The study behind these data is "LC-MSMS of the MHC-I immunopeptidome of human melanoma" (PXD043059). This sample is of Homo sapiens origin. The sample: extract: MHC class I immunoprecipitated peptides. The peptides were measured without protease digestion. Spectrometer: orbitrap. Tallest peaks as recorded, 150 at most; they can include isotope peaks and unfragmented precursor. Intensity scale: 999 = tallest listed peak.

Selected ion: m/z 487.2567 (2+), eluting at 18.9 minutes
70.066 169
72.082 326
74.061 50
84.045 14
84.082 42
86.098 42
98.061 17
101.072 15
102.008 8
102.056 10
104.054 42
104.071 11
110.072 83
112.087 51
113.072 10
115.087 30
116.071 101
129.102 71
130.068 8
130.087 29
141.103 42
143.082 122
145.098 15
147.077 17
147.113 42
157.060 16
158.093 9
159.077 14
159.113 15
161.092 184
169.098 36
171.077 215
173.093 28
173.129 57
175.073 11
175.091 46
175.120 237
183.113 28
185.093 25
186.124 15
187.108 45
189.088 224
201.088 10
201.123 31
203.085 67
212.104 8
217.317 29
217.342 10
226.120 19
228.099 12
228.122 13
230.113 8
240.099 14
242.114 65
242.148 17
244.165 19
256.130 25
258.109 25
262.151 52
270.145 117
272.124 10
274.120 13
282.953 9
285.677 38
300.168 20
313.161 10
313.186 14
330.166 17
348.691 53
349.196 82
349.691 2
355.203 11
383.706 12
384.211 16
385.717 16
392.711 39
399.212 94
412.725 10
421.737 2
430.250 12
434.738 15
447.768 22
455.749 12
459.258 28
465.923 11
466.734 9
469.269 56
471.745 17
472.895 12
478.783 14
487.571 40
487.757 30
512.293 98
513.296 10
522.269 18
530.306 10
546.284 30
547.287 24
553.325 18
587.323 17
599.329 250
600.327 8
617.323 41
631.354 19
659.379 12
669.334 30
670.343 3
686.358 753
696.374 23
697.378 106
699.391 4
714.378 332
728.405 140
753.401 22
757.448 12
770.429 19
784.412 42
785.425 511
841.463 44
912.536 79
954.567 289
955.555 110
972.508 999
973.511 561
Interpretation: STVSSLHSR (prob. 0.99)
Formula: C39H68N14O15; Calculated mass: 972.4989 Da; Explained intensity: 50%
Marked peaks: 72.08 Imm-V, 74.06 Imm-T, 86.10 Imm-L/I, 110.07 Imm-H, 112.09 Imm-R-NH3, 147.08 internal SS-CO, 157.06 internal SS-H2O, 158.09 y1-NH3, 159.11 internal VS-CO, 161.09 a2, 169.10 internal VS-H2O, 171.08 b2-H2O, 173.13 internal TV-CO, 175.07 internal SS, 175.12 y1, 183.11 internal TV-H2O, 187.11 internal VS, 189.09 b2, 201.12 internal TV, 262.15 y2, 270.15 b3-H2O, 300.17 y5^2, 384.21 y7-H2O^2, 399.21 y3, 434.74 y8-H2O^2, 512.29 y4, 513.30 y4 M+1, 599.33 y5, 600.33 y5 M+1, 669.33 y6-NH3, 670.34 y6-NH3 M+1, 686.36 y6, 785.43 y7, 973.51 precursor